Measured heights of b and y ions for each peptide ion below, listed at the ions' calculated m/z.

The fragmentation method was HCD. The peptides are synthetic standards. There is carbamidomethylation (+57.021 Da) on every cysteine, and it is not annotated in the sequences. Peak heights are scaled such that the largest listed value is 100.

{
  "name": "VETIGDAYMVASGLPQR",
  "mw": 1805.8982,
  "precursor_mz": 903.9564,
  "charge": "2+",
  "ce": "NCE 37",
  "mz": [175.1190, 229.1183, 330.1660, 400.2303, 513.3143, 570.3358, 657.3679, 728.4050, 827.4734, 958.5139, 1121.5771, 1192.6143, 1307.6412, 1364.6627, 1477.7468, 1578.7944],
  "height": [35, 81, 47, 63, 6, 14, 30, 59, 56, 69, 60, 64, 28, 100, 17, 10],
  "ion": ["y1", "b2", "b3", "y3", "y4", "y5", "y6", "y7", "y8", "y9", "y10", "y11", "y12", "y13", "y14", "y15"]
}

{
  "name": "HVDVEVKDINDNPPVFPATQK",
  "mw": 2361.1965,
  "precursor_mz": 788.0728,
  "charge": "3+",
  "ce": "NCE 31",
  "mz": [147.1128, 226.1186, 237.1346, 275.1714, 352.1616, 376.2191, 444.2529, 447.2562, 451.2299, 461.7351, 492.7793, 518.2771, 544.3090, 575.2986, 580.2725, 632.8120, 679.3409, 689.8335, 691.3774, 738.3599, 790.4457, 807.4359, 836.4205, 842.4387, 887.4985, 891.9729, 909.9547, 922.4629, 984.5513, 1035.5470, 1063.5419, 1098.5942, 1113.0760, 1149.5898, 1213.6212, 1264.6168, 1327.6641, 1378.6598],
  "height": [13, 4, 59, 7, 14, 10, 13, 4, 13, 21, 90, 8, 70, 10, 28, 36, 45, 17, 35, 14, 9, 6, 8, 6, 71, 4, 9, 9, 100, 7, 12, 12, 4, 4, 7, 8, 7, 14],
  "ion": ["y1", "b4 2+", "b2", "y2", "b3", "y3", "y8 2+", "y4", "b4", "b8 2+", "y9 2+", "b9 2+", "y5", "b10 2+", "b5", "b11 2+", "b6", "b12 2+", "y6", "b13 2+", "y7", "b7", "b15 2+", "y15 2+", "y8", "y16 2+", "b16 2+", "b8", "y9", "b9", "y19 2+", "y10", "y20 2+", "b10", "y11", "b11", "y12", "b12"]
}

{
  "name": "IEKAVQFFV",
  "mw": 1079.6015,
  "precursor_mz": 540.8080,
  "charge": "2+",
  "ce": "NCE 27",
  "mz": [118.0863, 243.1339, 265.1547, 335.2001, 371.2289, 408.7343, 412.2231, 442.2660, 482.2686, 541.3344, 639.3501, 669.3930, 816.4614, 838.4822, 963.5298, 967.5247],
  "height": [21, 19, 65, 6, 4, 32, 8, 7, 12, 26, 1, 32, 100, 28, 23, 15],
  "ion": ["y1", "b2", "y2", "b6 2+", "b3", "b7 2+", "y3", "b4", "b8 2+", "b5", "y5", "b6", "b7", "y7", "b8", "y8"]
}

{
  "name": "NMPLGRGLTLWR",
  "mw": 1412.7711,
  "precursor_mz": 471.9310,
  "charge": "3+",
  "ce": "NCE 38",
  "mz": [175.1190, 451.2720, 479.7827, 536.3247, 575.3300, 584.8511, 650.3713, 745.4355],
  "height": [44, 3, 17, 36, 7, 100, 3, 9],
  "ion": ["y1", "y7 2+", "y8 2+", "y9 2+", "y4", "y10 2+", "y11 2+", "y6"]
}